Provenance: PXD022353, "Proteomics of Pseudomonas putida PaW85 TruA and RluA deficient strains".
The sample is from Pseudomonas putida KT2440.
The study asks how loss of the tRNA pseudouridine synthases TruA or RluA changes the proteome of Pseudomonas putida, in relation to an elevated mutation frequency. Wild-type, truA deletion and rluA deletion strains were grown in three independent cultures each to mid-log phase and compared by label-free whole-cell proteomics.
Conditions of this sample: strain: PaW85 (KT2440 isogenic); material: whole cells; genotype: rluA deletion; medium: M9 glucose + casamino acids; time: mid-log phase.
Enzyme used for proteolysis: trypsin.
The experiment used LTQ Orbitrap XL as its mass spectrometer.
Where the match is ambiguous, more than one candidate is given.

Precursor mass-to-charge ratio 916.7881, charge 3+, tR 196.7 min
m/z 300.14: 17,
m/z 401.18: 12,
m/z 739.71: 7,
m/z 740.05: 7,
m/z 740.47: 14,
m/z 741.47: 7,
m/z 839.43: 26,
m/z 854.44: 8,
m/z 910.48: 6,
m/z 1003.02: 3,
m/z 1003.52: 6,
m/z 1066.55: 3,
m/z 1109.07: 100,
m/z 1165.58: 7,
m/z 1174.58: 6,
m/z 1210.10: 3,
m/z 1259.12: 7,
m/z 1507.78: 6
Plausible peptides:
  MTPAMPDQGAAGIATAVAESVQYQGRK [0.90]
Modified residues: none; Formula: C116H190N34O39S2; Precursor error: +2.0 ppm; Intensity explained: 68%; Cleavages seen: 7 of 26; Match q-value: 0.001; Source protein: Transcriptional regulator, TetR family (PP_1497, Q88MS2); Measured neutral mass: 2747.342 Da
Annotation:
- y22 2+, 1109.07
- int(PAM), 300.14
- b4, 401.18
- y10, 1165.58
- y20 2+ iso1, 1003.52
- y23 2+, 1174.58
- y14, 1507.78
- y18 2+, 910.48
- y24 2+, 1210.10
- y20 2+, 1003.02